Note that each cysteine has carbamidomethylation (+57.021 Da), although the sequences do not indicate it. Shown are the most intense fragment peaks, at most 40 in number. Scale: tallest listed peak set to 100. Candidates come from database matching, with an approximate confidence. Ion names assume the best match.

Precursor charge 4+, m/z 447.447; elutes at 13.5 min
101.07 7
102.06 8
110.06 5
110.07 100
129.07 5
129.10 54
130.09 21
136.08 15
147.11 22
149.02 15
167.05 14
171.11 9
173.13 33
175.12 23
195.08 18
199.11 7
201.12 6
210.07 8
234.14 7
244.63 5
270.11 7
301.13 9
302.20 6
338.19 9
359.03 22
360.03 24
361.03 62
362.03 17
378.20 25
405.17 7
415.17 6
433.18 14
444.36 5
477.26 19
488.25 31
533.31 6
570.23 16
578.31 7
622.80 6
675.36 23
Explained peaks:
147.11 y1+ +K
234.14 y2+ +S
378.20 y4+ +GS
477.26 y5+ +V
578.31 y6+ +T
675.36 y7+ +P
338.19 y7++
488.25 y9++ +YH
622.80 y12++ +PGD
129.10 y1-H2O+
130.09 y1-NH3+
102.06 a1+
171.11 internal PT-CO
173.13 internal TV-CO
199.11 internal PT
201.12 internal TV
270.11 internal PGD
301.13 internal YH
570.23 internal PGDYH
110.07 Imm-H
136.08 Imm-Y
Best match: EEM[Oxidation]HPGDYHPTVGSSK [secure]
Modified residues: oxidation on M3
Elemental formula: C75H111N21O28S
Intensity explained: 62%
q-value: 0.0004
Protein: DNA/RNA-binding protein Alba-like domain-containing protein (PTTT1_LOCUS23274, A0A8J9X415)
Location: 89-104
Species: Phaeodactylum tricornutum
Precursor neutral mass: 1785.759 Da

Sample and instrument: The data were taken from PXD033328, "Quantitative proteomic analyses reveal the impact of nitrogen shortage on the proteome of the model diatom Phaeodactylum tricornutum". The sample is from Phaeodactylum tricornutum. Sample conditions: strain: Pt1 CCMP2561; material: cells; time: 7 days. The protein sample was treated with trypsin for digestion. MS2 spectra: HCD, acquired on Q Exactive HF.